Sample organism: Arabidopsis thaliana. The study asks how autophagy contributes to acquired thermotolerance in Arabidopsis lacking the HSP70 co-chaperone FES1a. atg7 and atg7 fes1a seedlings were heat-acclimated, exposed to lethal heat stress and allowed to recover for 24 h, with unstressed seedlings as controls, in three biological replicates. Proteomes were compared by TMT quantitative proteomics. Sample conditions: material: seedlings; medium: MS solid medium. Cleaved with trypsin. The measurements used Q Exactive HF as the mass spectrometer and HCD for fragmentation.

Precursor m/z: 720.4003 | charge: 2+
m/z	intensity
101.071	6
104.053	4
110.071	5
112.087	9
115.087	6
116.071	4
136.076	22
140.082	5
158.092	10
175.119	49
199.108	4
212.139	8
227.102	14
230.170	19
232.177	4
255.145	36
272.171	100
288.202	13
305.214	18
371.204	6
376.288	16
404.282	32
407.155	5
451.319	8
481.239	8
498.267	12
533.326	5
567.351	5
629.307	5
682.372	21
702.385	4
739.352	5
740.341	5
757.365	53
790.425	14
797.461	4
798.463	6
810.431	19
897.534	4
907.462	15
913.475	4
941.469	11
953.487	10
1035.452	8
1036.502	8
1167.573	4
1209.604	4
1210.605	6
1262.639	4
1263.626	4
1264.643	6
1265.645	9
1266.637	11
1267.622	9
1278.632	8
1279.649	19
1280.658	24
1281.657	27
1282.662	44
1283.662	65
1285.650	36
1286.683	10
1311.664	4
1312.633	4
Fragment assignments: 175.119: y1, 907.462: y8, 1036.502: y9, 404.282: b1, 533.326: b2, 790.425: b5, 953.487: b6, 158.092: y1-NH3, 371.204: y3-NH3, 376.288: a1, 112.087: R-NH3 immonium, 136.076: Y immonium, 305.214: intact tag
Plausible peptides:
1. (+304.21)-VEGEAYVNVR (prob. 0.90)
Chemical formula: C57[13C]7H103N15[15N]2O20 | Precursor error: +8.3 ppm | Cleavages seen: 5 of 9 | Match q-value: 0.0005 | Neutral mass: 1438.786 Da